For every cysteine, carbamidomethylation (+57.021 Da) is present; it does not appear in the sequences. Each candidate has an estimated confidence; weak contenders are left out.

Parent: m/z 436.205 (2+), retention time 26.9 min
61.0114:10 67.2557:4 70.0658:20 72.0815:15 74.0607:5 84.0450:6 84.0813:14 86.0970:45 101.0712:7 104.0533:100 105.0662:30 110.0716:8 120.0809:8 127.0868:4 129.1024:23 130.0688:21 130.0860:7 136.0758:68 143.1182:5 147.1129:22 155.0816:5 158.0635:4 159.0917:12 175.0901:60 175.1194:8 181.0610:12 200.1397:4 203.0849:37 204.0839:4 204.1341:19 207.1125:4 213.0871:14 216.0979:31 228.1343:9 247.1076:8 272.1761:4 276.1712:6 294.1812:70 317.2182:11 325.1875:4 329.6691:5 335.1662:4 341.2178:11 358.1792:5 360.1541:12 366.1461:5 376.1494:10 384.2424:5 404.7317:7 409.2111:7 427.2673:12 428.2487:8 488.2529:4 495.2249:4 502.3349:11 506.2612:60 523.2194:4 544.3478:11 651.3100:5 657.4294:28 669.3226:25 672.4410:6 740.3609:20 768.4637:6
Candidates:
* MAYPDFK (very high, 99%)
Mods: none
Chemical formula: C41H58N8O11S
Theoretical neutral mass: 870.3946 Da
Explained intensity: 59%
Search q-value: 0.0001
Protein match: Myosin heavy chain (NEZAVI_LOCUS9245, A0A9P0HDG2)
Residues: 722-728
Species: Nezara viridula
Precursor neutral mass: 870.395 Da
Residues the ladder does not order: none
Annotated peaks: imm(P) at 70.0658, imm(K-NH3) at 84.0813, imm(M) at 104.0533, imm(F) at 120.0809, y1-H2O at 129.1024, y1-NH3 at 130.0860, imm(Y) at 136.0758, y1 at 147.1129, a2 at 175.0901, b2 at 203.0849, PD internal at 213.0871, y2-H2O at 276.1712, y2 at 294.1812, y5²⁺ at 335.1662, PDF internal at 360.1541, b3 at 366.1461, YPD internal at 376.1494, y3 at 409.2111, y4-H2O at 488.2529, y4 at 506.2612, YPDF internal at 523.2194, y5-H2O at 651.3100, y5 at 669.3226, y6 at 740.3609

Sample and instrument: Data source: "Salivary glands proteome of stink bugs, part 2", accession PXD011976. Material from Nezara viridula was analysed. Salivary gland proteomes of two phytophagous stink bugs, the invasive brown marmorated stink bug and the native southern green stink bug, were characterised by LC-MS/MS to compare salivary protein functions relevant to plant-insect interactions. This part of the dataset holds the southern green stink bug sample. Experimental condition: material: salivary glands; sex and stage: mature female; extract: soluble protein extract, trypsin digest. Protease used: trypsin. The experiment used Q Exactive Plus as its mass spectrometer.